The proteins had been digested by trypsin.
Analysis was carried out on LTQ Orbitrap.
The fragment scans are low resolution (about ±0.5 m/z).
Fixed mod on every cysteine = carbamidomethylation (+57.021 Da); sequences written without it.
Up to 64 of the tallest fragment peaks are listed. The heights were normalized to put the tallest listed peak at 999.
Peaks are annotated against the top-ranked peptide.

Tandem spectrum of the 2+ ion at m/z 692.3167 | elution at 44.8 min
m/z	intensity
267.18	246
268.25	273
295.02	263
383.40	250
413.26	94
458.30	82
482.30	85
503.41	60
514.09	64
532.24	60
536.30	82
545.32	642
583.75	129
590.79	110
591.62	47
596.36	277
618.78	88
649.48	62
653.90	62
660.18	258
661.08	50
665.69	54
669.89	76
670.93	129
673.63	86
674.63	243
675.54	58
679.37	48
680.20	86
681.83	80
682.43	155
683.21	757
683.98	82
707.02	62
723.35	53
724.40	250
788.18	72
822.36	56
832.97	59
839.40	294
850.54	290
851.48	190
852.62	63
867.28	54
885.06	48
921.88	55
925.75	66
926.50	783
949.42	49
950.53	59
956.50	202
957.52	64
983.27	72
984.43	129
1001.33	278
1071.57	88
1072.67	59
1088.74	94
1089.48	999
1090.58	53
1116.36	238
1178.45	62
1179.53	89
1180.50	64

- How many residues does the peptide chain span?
  Its length is 11 residues.

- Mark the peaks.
  268.25 [y2 +SR(+6)] | 383.40 [y3 +D] | 482.30 [y4 +V] | 596.36 [y5 +N] | 724.40 [y6 +Q] | 839.40 [y7 +D] | 926.50 [y8 +S] | 1089.48 [y9 +Y] | 618.78 [y10^2+ +F] | 295.02 [b2 +FF] | 458.30 [b3 +Y] | 545.32 [b4 +S] | 660.18 [b5 +D] | 788.18 [b6 +Q] | 1001.33 [b8 +NV] | 1116.36 [b9 +D] | 822.36 [y7-17] | 1071.57 [y9-18] | 984.43 [b8-17] | 267.18 [a2] | 683.21 [precursor-18^2+] | 661.08 [b5 M+1] | 1072.67 [y9-18 M+1] | 1090.58 [y9 M+1]

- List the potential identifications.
  FFYSDQNVDSR(+6)
ID confidence: secure

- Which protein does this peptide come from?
  Talin-1 (Tln1, P26039), residues 197 to 207; the same sequence is also encoded elsewhere (other genes: 1).

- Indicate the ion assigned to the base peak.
  mz=1089.48; ion=y9; description=the last 9 residues (YSDQNVDSR), charge 1+

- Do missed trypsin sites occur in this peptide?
  None were missed.